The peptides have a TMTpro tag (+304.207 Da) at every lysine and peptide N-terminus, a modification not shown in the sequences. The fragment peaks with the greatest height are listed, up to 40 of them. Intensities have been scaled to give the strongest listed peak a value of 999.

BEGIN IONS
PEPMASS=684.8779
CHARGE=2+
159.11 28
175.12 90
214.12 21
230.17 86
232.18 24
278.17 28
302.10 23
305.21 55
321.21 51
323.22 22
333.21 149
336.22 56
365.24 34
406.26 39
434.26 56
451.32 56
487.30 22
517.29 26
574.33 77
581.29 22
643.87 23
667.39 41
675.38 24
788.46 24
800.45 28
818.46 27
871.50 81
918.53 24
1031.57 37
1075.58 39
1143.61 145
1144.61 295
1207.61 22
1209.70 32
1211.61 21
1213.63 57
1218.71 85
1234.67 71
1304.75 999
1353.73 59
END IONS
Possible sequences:
#1 EM(+15.99)LTSVNVR [90%]
Mods: oxidation on M2; Precursor mass error: +0.7 ppm; Cleavages seen: 6 of 8; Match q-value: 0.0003; Source protein: V-type proton ATPase 116 kDa subunit a 4 (Atp6v0a4, Q920R6); Residues: 258-266; Organism: Mus musculus; Measured neutral mass: 1367.741 Da; Stretches of unproven order: V6-V8
Interpreted peaks: 175.12 [y1], 487.30 [y4], 574.33 [y5], 675.38 [y6], 788.46 [y7], 434.26 [b1], 581.29 [b2], 871.50 [y8-CH4SO], 517.29 [b2-CH4SO], 818.46 [b5-CH4SO], 1031.57 [b7-CH4SO], 406.26 [a1], 305.21 [tag ion]

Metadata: The sample originates from Mus musculus. The digesting enzyme was trypsin. Instrument | Orbitrap Fusion Lumos.